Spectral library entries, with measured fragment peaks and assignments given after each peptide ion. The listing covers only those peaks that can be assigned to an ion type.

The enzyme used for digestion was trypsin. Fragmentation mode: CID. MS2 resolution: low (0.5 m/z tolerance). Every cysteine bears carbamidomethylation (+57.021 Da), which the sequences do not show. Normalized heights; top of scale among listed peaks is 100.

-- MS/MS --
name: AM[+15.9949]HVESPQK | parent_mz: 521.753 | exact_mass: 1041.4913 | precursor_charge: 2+
Ion m/z | Relative | ion
257.2 | 8 | y2-18
356.2 | 22 | b3
372.3 | 32 | y3
373.3 | 10 | y3 M+1
570.3 | 23 | y5-18
584.2 | 25 | b5
588.2 | 100 | y5
589.3 | 35 | y5 M+1
671.3 | 13 | b6
687.3 | 98 | y6
688.3 | 33 | y6 M+1
824.4 | 81 | y7
825.4 | 28 | y7 M+1
896.5 | 16 | b8
897.5 | 9 | b8 M+1
Conf.: confident

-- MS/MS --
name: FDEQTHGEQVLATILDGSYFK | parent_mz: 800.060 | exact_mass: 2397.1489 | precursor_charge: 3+
Ion m/z | Relative | ion
457.3 | 6 | y3
536.9 | 5 | b9^2
544.3 | 7 | y4
586.4 | 19 | b10^2
601.3 | 29 | y5
642.9 | 25 | b11^2
716.3 | 47 | y6
717.4 | 12 | y6 M+1
720.0 | 100 | b13-18^2
829.4 | 93 | y7
830.4 | 25 | y7 M+1
841.9 | 16 | b15^2
889.5 | 9 | y16^2
899.6 | 41 | b16^2
928.2 | 12 | b17^2
942.5 | 17 | y8
962.7 | 13 | b18-18^2
971.6 | 26 | b18^2
1043.7 | 26 | y9
1044.5 | 12 | y9 M+1
1053.1 | 8 | b19^2
1072.4 | 10 | b9
1096.6 | 13 | y10-18
1114.6 | 14 | y10
1115.6 | 5 | y10 M+1
1117.7 | 14 | b20-18^2 or y20-17^2
1126.5 | 22 | b20^2 or y20^2
1171.5 | 7 | b10
1209.7 | 5 | y11-18
1284.6 | 7 | b11
Conf.: confident

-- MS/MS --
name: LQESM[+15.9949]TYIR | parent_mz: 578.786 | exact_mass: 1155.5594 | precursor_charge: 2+
Ion m/z | Relative | ion
175.2 | 4 | y1
225.2 | 7 | b2-17
242.2 | 19 | b2
288.3 | 5 | y2
371.3 | 7 | b3
451.3 | 10 | y3
699.4 | 8 | y5
786.4 | 35 | y6
787.4 | 14 | y6 M+1
851.5 | 7 | b7-18
897.4 | 9 | y7-18
915.5 | 100 | y7
916.4 | 42 | y7 M+1
Conf.: confident

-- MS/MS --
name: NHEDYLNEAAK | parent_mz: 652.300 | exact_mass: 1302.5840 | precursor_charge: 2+
Ion m/z | Relative | ion
218.2 | 8 | y2
235.1 | 22 | b2-17
252.2 | 24 | b2
289.3 | 14 | y3
363.3 | 6 | b3-18
364.2 | 15 | b3-17
381.3 | 10 | b3
400.3 | 4 | y4-18
418.3 | 6 | y4
462.2 | 8 | y8^2
478.4 | 4 | b4-18
479.2 | 16 | b4-17
480.2 | 5 | b4-17 M+1
496.2 | 14 | b4
508.4 | 8 | b8^2
515.3 | 6 | y5-17
645.3 | 3 | y6
755.4 | 8 | b6-17
772.4 | 13 | b6
773.5 | 3 | b6 M+1
808.5 | 46 | y7
809.5 | 13 | y7 M+1
869.4 | 6 | b7-17
886.4 | 4 | b7
923.5 | 74 | y8
924.5 | 27 | y8 M+1
998.5 | 5 | b8-17
1015.5 | 7 | b8
1034.5 | 17 | y9-18
1052.6 | 100 | y9
1053.6 | 39 | y9 M+1
1069.5 | 8 | b9-17
1070.5 | 5 | b9-17 M+1
1086.6 | 5 | b9
1087.5 | 3 | b9 M+1
1157.4 | 9 | b10
1158.5 | 6 | b10 M+1
Conf.: confident

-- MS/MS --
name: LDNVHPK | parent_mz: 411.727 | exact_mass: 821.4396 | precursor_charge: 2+
Ion m/z | Relative | ion
129.1 | 4 | y1-18
147.1 | 3 | y1
201.1 | 12 | a2
226.2 | 11 | y2-18
229.2 | 23 | b2
244.2 | 49 | y2
414.3 | 3 | a4
442.3 | 4 | b4
480.3 | 18 | y4
481.3 | 3 | y4 M+1
561.3 | 6 | b5-18
576.3 | 2 | y5-18
577.3 | 6 | y5-17
579.2 | 54 | b5
580.2 | 12 | b5 M+1
594.3 | 100 | y5
595.3 | 25 | y5 M+1
691.4 | 4 | y6-18
692.3 | 5 | y6-17
709.4 | 48 | y6
710.5 | 15 | y6 M+1
Conf.: confident